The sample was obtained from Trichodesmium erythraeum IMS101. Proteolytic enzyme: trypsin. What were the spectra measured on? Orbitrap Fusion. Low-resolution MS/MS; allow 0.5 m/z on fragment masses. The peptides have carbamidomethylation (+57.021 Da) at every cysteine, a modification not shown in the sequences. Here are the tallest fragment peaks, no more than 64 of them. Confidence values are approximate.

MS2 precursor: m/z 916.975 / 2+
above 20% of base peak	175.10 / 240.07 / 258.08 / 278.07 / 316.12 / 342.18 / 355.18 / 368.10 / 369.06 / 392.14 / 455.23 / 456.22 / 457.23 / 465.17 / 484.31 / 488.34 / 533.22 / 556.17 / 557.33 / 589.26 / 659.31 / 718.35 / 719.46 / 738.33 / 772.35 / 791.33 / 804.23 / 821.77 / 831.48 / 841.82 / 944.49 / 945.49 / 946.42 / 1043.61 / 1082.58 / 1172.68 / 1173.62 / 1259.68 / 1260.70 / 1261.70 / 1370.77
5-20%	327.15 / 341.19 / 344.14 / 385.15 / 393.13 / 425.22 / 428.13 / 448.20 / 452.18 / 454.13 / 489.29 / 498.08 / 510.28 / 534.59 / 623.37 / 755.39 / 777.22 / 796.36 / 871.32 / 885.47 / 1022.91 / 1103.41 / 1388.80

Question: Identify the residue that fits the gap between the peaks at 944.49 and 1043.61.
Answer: Peak-to-peak difference 99.12; matches valine (V), residue mass 99.07.

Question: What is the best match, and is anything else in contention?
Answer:
1) GMEQQSEVILETLLSR, probability 99%

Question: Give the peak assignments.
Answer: y8 944.49; y11 1259.68; y6 718.35; y7 831.48; y11 13C 1260.70; y5 589.26; y9 1043.61; y10 1172.68; y6 13C 719.46; b7-H2O 772.35; y1 175.10; y8 13C 945.49; b5-H2O 556.17; y4 488.34; y10 13C 1173.62; b8-H2O 871.32; b4-H2O 428.13

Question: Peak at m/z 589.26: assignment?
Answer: The peak at m/z 589.26 comes from y5, that is, the last 5 residues (TLLSR), charge 1+.

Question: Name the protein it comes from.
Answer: EamA domain-containing protein (Tery_0269, Q119S2), residues 181 to 196.

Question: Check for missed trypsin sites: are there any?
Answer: None.

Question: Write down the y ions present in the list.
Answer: y1, y4, y5, y6, y7, y8, y9, y10 and y11.